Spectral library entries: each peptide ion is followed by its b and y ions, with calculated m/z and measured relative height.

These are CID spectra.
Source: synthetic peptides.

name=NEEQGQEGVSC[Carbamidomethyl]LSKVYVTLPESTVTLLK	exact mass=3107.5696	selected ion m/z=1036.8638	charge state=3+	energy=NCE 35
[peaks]
[494.29]=1 = y9^2
[674.44]=3 = y6
[686.27]=2 = b6
[732.42]=2 = y13^2
[761.48]=1 = y7
[773.84]=1 = b14^2
[815.32]=5 = b7
[823.38]=7 = b15^2
[846.00]=2 = y15^2
[872.34]=2 = b8
[889.52]=2 = y16^2
[890.52]=3 = y8
[904.91]=3 = b16^2
[946.06]=9 = y17^2
[954.44]=14 = b17^2
[971.41]=6 = b9
[987.57]=100 = y9
[1004.97]=9 = b18^2
[1026.08]=1 = y18^2
[1058.44]=2 = b10
[1061.51]=10 = b19^2
[1069.59]=5 = y19^2
[1100.66]=10 = y10
[1110.04]=1 = b20^2
[1147.64]=3 = y21^2
[1174.56]=1 = b21^2
[1201.70]=18 = y11
[1212.16]=4 = y22^2
[1218.47]=5 = b11
[1276.19]=2 = y23^2
[1300.77]=10 = y12
[1304.70]=7 = y24^2
[1318.13]=2 = b24^2
[1331.55]=3 = b12
[1368.73]=4 = y25^2
[1418.59]=4 = b13
[1425.20]=1 = b26^2
[1433.25]=3 = y26^2
[1463.84]=7 = y13
[1546.68]=1 = b14
$$$$

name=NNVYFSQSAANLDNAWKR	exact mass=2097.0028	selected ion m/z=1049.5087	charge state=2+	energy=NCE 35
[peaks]
[303.21]=2 = y2
[328.16]=20 = b3
[489.29]=12 = y3
[491.22]=10 = b4
[560.33]=10 = y4
[579.80]=1 = y10^2
[623.32]=2 = y11^2
[638.29]=10 = b5
[674.37]=100 = y5
[687.35]=2 = y12^2
[725.33]=4 = b6
[730.87]=10 = y13^2
[789.40]=34 = y6
[804.40]=29 = y14^2
[853.38]=5 = b7
[885.93]=52 = y15^2
[902.48]=22 = y7
[935.47]=30 = y16^2
[940.42]=8 = b8
[992.49]=13 = y17^2
[1011.45]=7 = b9
[1016.53]=43 = y8
[1082.49]=5 = b10
[1087.56]=53 = y9
[1158.60]=41 = y10
[1196.53]=4 = b11
[1245.63]=62 = y11
[1309.62]=14 = b12
[1373.69]=20 = y12
[1424.64]=15 = b13
[1460.72]=58 = y13
[1607.79]=33 = y14
[1609.72]=17 = b15
[1770.86]=18 = y15
[1795.80]=2 = b16
[1923.90]=3 = b17
$$$$

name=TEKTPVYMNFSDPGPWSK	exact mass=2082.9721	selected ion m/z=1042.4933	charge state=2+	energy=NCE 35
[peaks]
[359.19]=3 = b3
[460.24]=11 = b4
[517.28]=6 = y4
[574.30]=3 = y5
[656.36]=3 = b6
[671.35]=100 = y6
[707.32]=1 = b12^2
[786.38]=3 = y7
[812.88]=1 = y14^2
[819.42]=3 = b7
[863.40]=3 = y15^2
[873.41]=4 = y8
[925.92]=2 = b16^2
[927.45]=12 = y16^2
[950.47]=4 = b8
[969.44]=4 = b17^2
[991.97]=1 = y17^2
[1020.48]=18 = y9
[1064.51]=2 = b9
[1134.52]=10 = y10
[1211.58]=3 = b10
[1265.56]=7 = y11
[1298.61]=3 = b11
[1413.64]=99 = b12
[1428.63]=9 = y12
[1527.69]=1 = y13
[1624.75]=33 = y14
[1725.79]=7 = y15
[1850.84]=2 = b16
$$$$